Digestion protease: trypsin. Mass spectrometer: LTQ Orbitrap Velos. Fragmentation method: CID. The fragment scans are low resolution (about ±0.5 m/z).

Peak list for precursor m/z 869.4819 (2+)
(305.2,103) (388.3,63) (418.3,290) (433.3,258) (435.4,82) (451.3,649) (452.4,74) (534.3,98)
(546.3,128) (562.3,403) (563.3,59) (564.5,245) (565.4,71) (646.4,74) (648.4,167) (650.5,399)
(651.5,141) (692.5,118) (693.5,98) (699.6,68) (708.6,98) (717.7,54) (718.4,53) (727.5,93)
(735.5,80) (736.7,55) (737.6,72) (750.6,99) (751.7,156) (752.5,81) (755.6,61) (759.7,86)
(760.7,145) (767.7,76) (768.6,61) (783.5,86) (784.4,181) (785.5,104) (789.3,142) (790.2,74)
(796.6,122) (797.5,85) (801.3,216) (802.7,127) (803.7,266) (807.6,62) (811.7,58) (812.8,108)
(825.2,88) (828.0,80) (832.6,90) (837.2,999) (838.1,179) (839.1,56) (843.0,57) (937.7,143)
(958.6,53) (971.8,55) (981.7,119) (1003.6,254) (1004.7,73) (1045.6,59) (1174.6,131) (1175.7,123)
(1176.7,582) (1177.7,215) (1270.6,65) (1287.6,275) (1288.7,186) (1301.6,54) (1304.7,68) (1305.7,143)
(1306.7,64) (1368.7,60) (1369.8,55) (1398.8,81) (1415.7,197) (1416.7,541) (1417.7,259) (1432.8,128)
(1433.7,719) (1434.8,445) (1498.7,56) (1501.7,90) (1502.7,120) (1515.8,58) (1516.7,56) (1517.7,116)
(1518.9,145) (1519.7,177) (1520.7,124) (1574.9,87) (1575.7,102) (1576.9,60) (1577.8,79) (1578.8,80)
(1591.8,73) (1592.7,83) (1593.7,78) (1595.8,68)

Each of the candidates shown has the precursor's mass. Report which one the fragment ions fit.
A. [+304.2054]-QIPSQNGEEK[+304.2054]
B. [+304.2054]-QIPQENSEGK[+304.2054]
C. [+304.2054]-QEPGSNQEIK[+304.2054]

Selected: C, [+304.2054]-QEPGSNQEIK[+304.2054]. Matched b and y ions: 5 for A, 6 for B and 11 for C.

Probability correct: 99%
Interpreted peaks:
y1 +K[+304.2054]	451.3
y2 +I	564.5
y3 +E	693.5
y8	1176.7
y9 +E	1305.7
b1 +[+304.2054]-Q	433.3
b2 +E	562.3
b7	1045.6
b8 +E	1174.6
b9 +I	1287.6
y2-H2O	546.3
b9-NH3	1270.6
a2	534.3
y1 isotope	452.4
b2 isotope	563.3
y2 isotope	565.4
b8 isotope	1175.7
y8 isotope	1177.7
y9 isotope	1306.7